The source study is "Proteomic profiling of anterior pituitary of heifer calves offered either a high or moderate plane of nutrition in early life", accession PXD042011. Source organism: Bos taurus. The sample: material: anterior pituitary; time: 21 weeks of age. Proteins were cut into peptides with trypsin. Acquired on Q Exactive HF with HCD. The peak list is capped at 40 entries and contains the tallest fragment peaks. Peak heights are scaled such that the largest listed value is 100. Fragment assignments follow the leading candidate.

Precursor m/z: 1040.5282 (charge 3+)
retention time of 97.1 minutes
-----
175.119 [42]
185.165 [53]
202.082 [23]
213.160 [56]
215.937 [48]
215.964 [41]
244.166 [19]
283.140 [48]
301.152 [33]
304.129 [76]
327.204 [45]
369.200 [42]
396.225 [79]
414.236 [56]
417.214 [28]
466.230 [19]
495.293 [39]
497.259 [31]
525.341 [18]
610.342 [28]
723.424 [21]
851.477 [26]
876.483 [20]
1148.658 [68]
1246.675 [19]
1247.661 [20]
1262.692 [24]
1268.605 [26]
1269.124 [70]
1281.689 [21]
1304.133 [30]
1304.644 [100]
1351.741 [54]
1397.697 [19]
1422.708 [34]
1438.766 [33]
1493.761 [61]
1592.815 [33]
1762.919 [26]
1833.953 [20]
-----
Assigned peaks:
175.119,y(1) +R
369.200,y(3) +GH
497.259,y(4) +Q
610.342,y(5) +L
723.424,y(6) +L
851.477,y(7) +Q
1148.658,y(10) +PSL
1262.692,y(11) +N
1422.708,y(12) +C[+57.0215]
1493.761,y(13) +A
1592.815,y(14) +V
1762.919,y(16) +GL
1833.953,y(17) +A
1268.605,y(24)^2
1304.133,y(25)^2 +A
213.160,b(2) +LV
327.204,b(3) +N
414.236,b(4) +S
396.225,b(4)-H2O
495.293,b(5)-H2O
185.165,a(2)
202.082,internal-NS
283.140,internal-VNS-H2O
301.152,internal-VNS
Candidate: LVNSVAGC[+57.0215]ADDALAGLVAC[+57.0215]NPSLQLLQGHR 99%
Mods: carbamidomethylation on C8 and carbamidomethylation on C19 | Backbone bonds with an ion: 18 of 29 | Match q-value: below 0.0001 | Precursor neutral mass: 3118.563 Da | Order not shown by the fragments: L1-V2, G7-L13, G15-L16, P21-L23, G28-H29